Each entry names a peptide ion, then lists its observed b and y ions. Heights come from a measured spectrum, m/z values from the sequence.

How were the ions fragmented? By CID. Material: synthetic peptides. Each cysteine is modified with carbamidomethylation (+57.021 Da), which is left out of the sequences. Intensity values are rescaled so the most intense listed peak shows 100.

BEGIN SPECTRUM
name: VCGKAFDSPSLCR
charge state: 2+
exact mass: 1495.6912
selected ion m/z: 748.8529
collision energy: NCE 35
m/z	Abundance	ion
260.106	10	b2
317.128	5	b3
332.168	3	b6²⁺
335.150	5	y2
360.179	2	y6²⁺
433.197	4	b8²⁺
445.223	15	b4
448.234	5	y3
491.227	2	y8²⁺
516.260	16	b5
525.240	3	b10²⁺
526.745	6	y9²⁺
535.266	5	y4
581.782	3	b11²⁺
590.793	6	y10²⁺
619.303	26	y11²⁺
632.318	21	y5
661.797	9	b12²⁺
663.328	16	b6
699.319	29	y12²⁺
719.350	100	y6
778.355	47	b7
834.377	27	y7
865.387	7	b8
962.440	1	b9
981.446	56	y8
1049.472	1	b10
1052.483	63	y9
1162.556	1	b11
1180.578	4	y10
1237.599	14	y11
1322.587	4	b12
END SPECTRUM

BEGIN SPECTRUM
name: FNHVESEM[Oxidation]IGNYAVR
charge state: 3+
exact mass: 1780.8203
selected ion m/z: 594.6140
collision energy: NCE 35
m/z	Abundance	ion
175.119	1	y1
249.627	1	b4²⁺
262.119	1	b2
274.187	5	y2
311.669	2	y5²⁺
340.180	2	y6²⁺
345.224	16	y3
357.664	1	b6²⁺
396.722	14	y7²⁺
399.178	3	b3
422.185	4	b7²⁺
470.239	28	y8²⁺
495.703	52	b8²⁺
498.246	4	b4
508.288	19	y4
534.761	5	y9²⁺
552.245	62	b9²⁺
578.277	7	y10²⁺
580.756	24	b10²⁺
622.331	32	y5
627.289	9	b5
637.777	18	b11²⁺
642.798	2	y11²⁺
679.352	100	y6
714.321	2	b6
719.309	20	b12²⁺
754.827	8	b13²⁺
760.862	3	y13²⁺
792.436	31	y7
804.362	18	b14²⁺
817.883	3	y14²⁺
843.363	15	b7
939.472	3	y8
990.399	20	b8
1103.483	3	b9
1160.504	1	b10
1274.547	1	b11
END SPECTRUM

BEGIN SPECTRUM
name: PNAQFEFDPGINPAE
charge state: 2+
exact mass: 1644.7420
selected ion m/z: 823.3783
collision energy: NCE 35
m/z	Abundance	ion
283.140	3	b3
316.150	11	y3
411.199	6	b4
430.193	30	y4
543.277	1	y5
558.267	12	b5
600.299	1	y6
687.310	19	b6
697.352	100	y7
812.378	32	y8
834.378	35	b7
949.405	95	b8
959.447	21	y9
1046.458	1	b9
1088.490	16	y10
1103.479	2	b10
1216.563	57	b11
1235.558	8	y11
1330.606	31	b12
1363.616	1	y12
1434.654	1	y13
1498.696	1	b14
END SPECTRUM

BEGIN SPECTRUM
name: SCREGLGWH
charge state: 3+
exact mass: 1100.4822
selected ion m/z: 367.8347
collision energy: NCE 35
m/z	Abundance	ion
156.077	20	y1
200.092	5	y3²⁺
202.589	3	b3²⁺
248.070	7	b2
256.634	12	y4²⁺
267.110	8	b4²⁺
285.145	3	y5²⁺
295.621	7	b5²⁺
342.156	6	y2
349.666	4	y6²⁺
352.163	20	b6²⁺
399.178	100	y3
404.171	4	b3
427.717	53	y7²⁺
473.714	4	b8²⁺
507.732	53	y8²⁺
512.262	14	y4
533.214	6	b4
569.283	36	y5
590.235	12	b5
698.326	1	y6
703.319	1	b6
760.341	1	b7
END SPECTRUM

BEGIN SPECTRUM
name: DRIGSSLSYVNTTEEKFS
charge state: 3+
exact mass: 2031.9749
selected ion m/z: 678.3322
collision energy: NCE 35
m/z	Abundance	ion
193.113	1	b3²⁺
253.118	6	y2
265.140	1	b5²⁺
272.135	1	b2
320.153	1	y5²⁺
365.198	1	b7²⁺
381.213	4	y3
385.219	1	b3
408.714	3	b8²⁺
421.201	1	y7²⁺
442.241	1	b4
478.222	3	y8²⁺
490.246	5	b9²⁺
510.256	5	y4
527.756	1	y9²⁺
529.273	2	b5
539.780	14	b10²⁺
596.801	6	b11²⁺
609.288	2	y10²⁺
616.305	7	b6
639.298	7	y5
647.325	11	b12²⁺
652.804	8	y11²⁺
697.849	3	b13²⁺
709.346	2	y12²⁺
729.389	4	b7
740.346	6	y6
762.370	3	b14²⁺
796.378	3	y14²⁺
816.421	6	b8
826.892	20	b15²⁺
841.394	4	y7
890.939	100	b16²⁺
955.437	10	y8
959.481	1	y17²⁺
964.473	56	b17²⁺
979.484	7	b9
1054.505	3	y9
1078.553	5	b10
1192.596	1	b11
1217.568	1	y10
1293.643	1	b12
1304.600	1	y11
1523.734	1	b14
1652.776	1	b15
END SPECTRUM

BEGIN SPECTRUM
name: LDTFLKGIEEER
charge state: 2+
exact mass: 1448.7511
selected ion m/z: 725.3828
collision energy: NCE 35
m/z	Abundance	ion
229.118	2	b2
304.162	14	y2
330.166	3	b3
388.221	1	b7²⁺
430.727	9	y7²⁺
433.204	10	y3
477.234	11	b4
487.269	2	y8²⁺
509.284	1	b9²⁺
560.803	9	y9²⁺
562.247	18	y4
590.318	19	b5
611.327	100	y10²⁺
638.327	1	b11²⁺
668.841	10	y11²⁺
675.331	8	y5
718.413	2	b6
732.352	80	y6
775.435	5	b7
860.447	52	y7
888.519	8	b8
973.531	25	y8
1017.562	6	b9
1120.600	3	y9
1146.604	12	b10
1221.647	2	y10
1275.647	5	b11
1336.674	1	y11
END SPECTRUM

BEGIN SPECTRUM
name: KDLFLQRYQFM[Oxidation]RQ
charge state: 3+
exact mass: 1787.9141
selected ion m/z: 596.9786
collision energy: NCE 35
m/z	Abundance	ion
179.110	1	b3²⁺
244.129	3	b2
299.144	1	y4²⁺
303.178	1	y2
309.186	1	b5²⁺
357.213	2	b3
363.174	1	y5²⁺
373.216	1	b6²⁺
444.705	1	y6²⁺
450.213	1	y3
451.266	1	b7²⁺
504.282	1	b4
522.756	4	y7²⁺
532.798	2	b8²⁺
586.785	8	y8²⁺
597.281	1	y4
617.366	1	b5
643.327	17	y9²⁺
670.362	1	b10²⁺
716.861	24	y10²⁺
725.340	1	y5
743.879	1	b11²⁺
745.424	1	b6
773.403	41	y11²⁺
821.930	6	b12²⁺
830.917	100	y12²⁺
888.403	1	y6
901.525	2	b7
1044.504	1	y7
1064.589	2	b8
1285.647	1	y9
END SPECTRUM

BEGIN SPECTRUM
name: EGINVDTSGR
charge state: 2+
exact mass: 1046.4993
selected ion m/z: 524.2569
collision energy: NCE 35
m/z	Abundance	ion
175.119	1	y1
187.071	2	b2
232.140	5	y2
268.127	1	y5²⁺
300.155	3	b3
317.661	1	y6²⁺
319.172	10	y3
374.683	3	y7²⁺
414.198	3	b4
420.220	19	y4
431.225	4	y8²⁺
459.736	1	y9²⁺
513.267	7	b5
535.247	100	y5
628.294	2	b6
634.315	19	y6
729.341	1	b7
748.358	25	y7
816.373	1	b8
861.442	1	y8
873.395	1	b9
918.464	1	y9
END SPECTRUM

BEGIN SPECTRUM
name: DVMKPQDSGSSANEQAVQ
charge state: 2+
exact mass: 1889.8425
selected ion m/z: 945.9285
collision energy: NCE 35
m/z	Abundance	ion
317.182	2	y3
346.143	5	b3
445.241	7	y4
474.238	9	b4
479.719	1	b9²⁺
523.235	1	b10²⁺
566.751	1	b11²⁺
571.291	1	b5
574.283	3	y5
602.269	1	b12²⁺
659.291	1	b13²⁺
688.326	8	y6
699.349	10	b6
723.812	1	b14²⁺
759.363	8	y7
773.361	32	y15²⁺
787.841	4	b15²⁺
814.376	39	b7
823.360	27	b16²⁺
838.881	27	y16²⁺
846.395	14	y8
872.894	100	b17²⁺
888.415	10	y17²⁺
901.408	14	b8
933.427	3	y9
958.430	4	b9
990.449	11	y10
1045.462	15	b10
1077.481	16	y11
1132.494	10	b11
1192.508	9	y12
1203.531	20	b12
1317.574	12	b13
1320.566	1	y13
1417.619	59	y14
1446.617	16	b14
1545.714	4	y15
1574.675	22	b15
1645.712	30	b16
1676.754	1	y16
1744.781	16	b17
END SPECTRUM

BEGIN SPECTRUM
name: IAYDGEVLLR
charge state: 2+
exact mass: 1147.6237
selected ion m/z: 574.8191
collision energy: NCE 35
m/z	Abundance	ion
175.119	3	y1
185.128	15	b2
288.203	12	y2
315.203	1	y5²⁺
343.713	1	y6²⁺
348.192	6	b3
401.227	22	y7²⁺
401.287	22	y3
463.219	14	b4
482.759	51	y8²⁺
500.355	21	y4
518.277	3	y9²⁺
520.240	2	b5
629.398	8	y5
649.283	5	b6
686.420	46	y6
748.351	7	b7
801.446	46	y7
861.435	7	b8
964.510	100	y8
974.519	5	b9
1035.547	14	y9
END SPECTRUM

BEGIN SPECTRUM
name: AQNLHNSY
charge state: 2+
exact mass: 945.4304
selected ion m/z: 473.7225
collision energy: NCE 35
m/z	Abundance	ion
182.081	31	y1
200.103	38	b2
260.611	1	y4²⁺
269.113	10	y2
282.648	1	b5²⁺
314.146	8	b3
317.153	1	y5²⁺
339.670	2	b6²⁺
374.175	11	y6²⁺
383.156	26	y3
383.186	26	b7²⁺
427.230	10	b4
438.204	9	y7²⁺
520.215	22	y4
564.289	12	b5
633.299	12	y5
678.332	14	b6
747.342	100	y6
765.364	53	b7
875.401	1	y7
END SPECTRUM

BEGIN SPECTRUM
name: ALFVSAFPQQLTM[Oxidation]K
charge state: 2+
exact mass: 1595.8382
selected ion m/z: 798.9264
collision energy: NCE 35
m/z	Abundance	ion
294.148	2	y2
332.197	7	b3
395.196	9	y3
431.229	7	y7²⁺
431.265	7	b4
504.763	1	y8²⁺
508.280	5	y4
518.297	5	b5
540.281	1	y9²⁺
583.797	1	y10²⁺
589.334	16	b6
633.332	6	y11²⁺
636.339	5	y5
706.866	11	y12²⁺
736.403	42	b7
763.408	1	y13²⁺
764.397	2	y6
833.456	1	b8
861.450	100	y7
961.514	3	b9
1008.518	63	y8
1079.555	20	y9
1089.573	5	b10
1166.587	28	y10
1202.657	14	b11
1265.656	4	y11
1303.704	3	b12
1412.724	1	y12
1450.740	4	b13
END SPECTRUM

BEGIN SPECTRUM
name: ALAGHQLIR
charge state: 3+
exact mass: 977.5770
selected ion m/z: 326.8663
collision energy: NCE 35
m/z	Abundance	ion
175.119	1	y1
185.128	13	b2
201.147	1	y3²⁺
225.627	1	b5²⁺
256.166	1	b3
265.176	1	y4²⁺
288.203	1	y2
289.656	1	b6²⁺
313.187	1	b4
333.706	2	y5²⁺
346.198	1	b7²⁺
362.217	6	y6²⁺
397.735	100	y7²⁺
401.287	1	y3
402.740	1	b8²⁺
450.246	1	b5
454.277	4	y8²⁺
529.346	1	y4
578.305	1	b6
666.405	1	y5
END SPECTRUM